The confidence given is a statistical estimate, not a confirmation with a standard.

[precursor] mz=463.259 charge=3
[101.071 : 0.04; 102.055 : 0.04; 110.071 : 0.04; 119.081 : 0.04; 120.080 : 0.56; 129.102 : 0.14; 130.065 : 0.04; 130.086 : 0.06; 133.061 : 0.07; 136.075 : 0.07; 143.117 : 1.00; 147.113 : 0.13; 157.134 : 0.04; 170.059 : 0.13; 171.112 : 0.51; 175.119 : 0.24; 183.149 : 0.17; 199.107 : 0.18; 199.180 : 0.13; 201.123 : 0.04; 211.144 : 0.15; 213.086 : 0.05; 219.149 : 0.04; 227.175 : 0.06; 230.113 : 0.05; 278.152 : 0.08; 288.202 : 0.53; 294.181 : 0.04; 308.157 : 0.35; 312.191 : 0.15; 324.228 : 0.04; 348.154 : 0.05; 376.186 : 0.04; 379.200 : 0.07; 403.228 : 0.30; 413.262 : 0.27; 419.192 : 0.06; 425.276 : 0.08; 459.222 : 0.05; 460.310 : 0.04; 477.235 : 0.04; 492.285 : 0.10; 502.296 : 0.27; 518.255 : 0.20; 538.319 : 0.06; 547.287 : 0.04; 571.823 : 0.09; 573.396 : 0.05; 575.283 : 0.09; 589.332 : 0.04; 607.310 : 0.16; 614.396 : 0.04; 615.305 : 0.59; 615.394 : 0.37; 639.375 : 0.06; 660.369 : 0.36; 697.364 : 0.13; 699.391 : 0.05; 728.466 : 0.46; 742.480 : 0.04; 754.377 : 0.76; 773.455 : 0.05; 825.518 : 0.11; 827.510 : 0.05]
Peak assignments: [(175.119, "y1 +R"), (403.228, "y3 +LD"), (518.255, "y4 +D"), (615.305, "y5 +P"), (308.157, "y5(2+)"), (589.332, "b5"), (660.369, "b6 +A"), (773.455, "b7 +I"), (348.154, "internal EAF"), (419.192, "internal EAFA"), (102.055, "imm E"), (120.080, "imm F")]
Proposed peptide: LKEAFAIPDLDR (98%)
Formula: C63H102N16O19
Monoisotopic mass: 1386.7507 Da
Cleavages seen: 6 of 11
Precursor neutral mass: 1386.755 Da
Stretches of unproven order: L1-F5, L10-D11
Probable co-eluting peptide: AVFDLTMK (2+), giving y1 147.113, b2 171.112, y2 278.152, y3 379.200, y4 492.285, y5 607.310, y6 754.377

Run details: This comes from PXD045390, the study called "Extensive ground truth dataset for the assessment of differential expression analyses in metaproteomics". The protease used was trypsin. Peptides were fragmented with HCD and the spectra were recorded on Orbitrap Exploris 480.